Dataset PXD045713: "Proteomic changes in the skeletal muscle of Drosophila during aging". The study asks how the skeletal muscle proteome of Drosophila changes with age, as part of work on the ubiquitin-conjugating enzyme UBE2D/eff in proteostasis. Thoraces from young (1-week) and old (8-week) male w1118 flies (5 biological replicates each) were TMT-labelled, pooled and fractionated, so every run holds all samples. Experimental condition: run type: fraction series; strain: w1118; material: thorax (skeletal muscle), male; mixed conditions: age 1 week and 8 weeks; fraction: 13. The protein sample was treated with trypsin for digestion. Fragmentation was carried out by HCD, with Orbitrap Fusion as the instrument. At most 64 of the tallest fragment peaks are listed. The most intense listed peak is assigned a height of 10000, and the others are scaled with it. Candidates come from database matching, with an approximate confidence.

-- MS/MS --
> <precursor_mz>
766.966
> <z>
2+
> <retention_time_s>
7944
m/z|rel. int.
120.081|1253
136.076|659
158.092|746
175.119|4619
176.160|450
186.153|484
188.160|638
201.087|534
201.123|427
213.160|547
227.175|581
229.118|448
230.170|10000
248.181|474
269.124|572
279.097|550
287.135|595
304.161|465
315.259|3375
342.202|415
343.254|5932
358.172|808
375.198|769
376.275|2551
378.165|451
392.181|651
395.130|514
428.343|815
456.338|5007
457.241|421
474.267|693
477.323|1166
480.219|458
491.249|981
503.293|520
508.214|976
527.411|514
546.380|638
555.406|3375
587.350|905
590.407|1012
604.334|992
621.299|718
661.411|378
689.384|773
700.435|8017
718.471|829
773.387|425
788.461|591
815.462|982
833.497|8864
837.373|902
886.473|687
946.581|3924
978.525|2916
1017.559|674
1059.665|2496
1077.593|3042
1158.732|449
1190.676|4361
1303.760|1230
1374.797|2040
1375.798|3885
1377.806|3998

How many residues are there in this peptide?
Number of residues: 11.

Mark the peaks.
175.119 [y1 +R]; 304.161 [y2 +E]; 375.198 [y3 +A]; 474.267 [y4 +V]; 587.350 [y5 +L]; 700.435 [y6 +I]; 815.462 [y7 +D]; 978.525 [y8 +Y]; 1077.593 [y9 +V]; 1190.676 [y10 +L]; 343.254 [b1 +[TMT6plex]-L]; 456.338 [b2 +L]; 555.406 [b3 +V]; 718.471 [b4 +Y]; 833.497 [b5 +D]; 946.581 [b6 +I]; 1059.665 [b7 +L]; 1158.732 [b8 +V]; 158.092 [y1-17]; 287.135 [y2-17]; 358.172 [y3-17]; 457.241 [y4-17]; 315.259 [a1]; 428.343 [a2]; 527.411 [a3]; 201.087 [int AE]; 201.123 [int DI-28]; 213.160 [int LV]; 227.175 [int IL]; 229.118 [int DI]; 279.097 [int YD]; 342.202 [int DIL]; 378.165 [int VYD]; 392.181 [int YDI]; 491.249 [int LVYD]; 136.076 [imm(Y)]; 230.170 [cleaved tag]

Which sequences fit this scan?
[TMT6plex]-LLVYDILVAER
Confidence: 99%
Other contenders: none in contention